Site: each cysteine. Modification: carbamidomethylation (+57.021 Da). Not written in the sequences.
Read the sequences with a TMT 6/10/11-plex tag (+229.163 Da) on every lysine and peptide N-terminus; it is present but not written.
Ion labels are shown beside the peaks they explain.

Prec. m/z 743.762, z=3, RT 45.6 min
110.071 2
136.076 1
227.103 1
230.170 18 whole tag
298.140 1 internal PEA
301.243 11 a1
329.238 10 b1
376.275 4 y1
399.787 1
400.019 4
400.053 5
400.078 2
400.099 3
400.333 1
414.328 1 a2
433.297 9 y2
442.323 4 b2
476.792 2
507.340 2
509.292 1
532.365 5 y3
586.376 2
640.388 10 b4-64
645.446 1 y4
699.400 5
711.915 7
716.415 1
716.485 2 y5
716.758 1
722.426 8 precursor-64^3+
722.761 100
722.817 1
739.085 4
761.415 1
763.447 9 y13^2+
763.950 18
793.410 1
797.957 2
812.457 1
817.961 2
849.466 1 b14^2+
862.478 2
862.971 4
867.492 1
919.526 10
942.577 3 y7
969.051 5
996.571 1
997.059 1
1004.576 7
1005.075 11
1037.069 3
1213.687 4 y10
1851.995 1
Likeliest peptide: VLM(+15.99)DGVRPSSPEALVGK, near certain, 99%
Calculated mass: 2228.2604 Da
Matched intensity: 32%
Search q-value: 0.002
Measured neutral mass: 2228.264 Da
Order taken from the database: M3-D4, G5-R7, P8-S10, P11-E12

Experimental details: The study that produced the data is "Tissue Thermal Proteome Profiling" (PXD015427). The sample originates from Rattus norvegicus. Heated tissue or blood lysates processed with modified SP3, trypsin digestion, TMT10 labelling; shotgun LC-MS/MS on Q Exactive and Orbitrap Fusion Lumos. Protein digestion was performed with trypsin. Frag. method: HCD.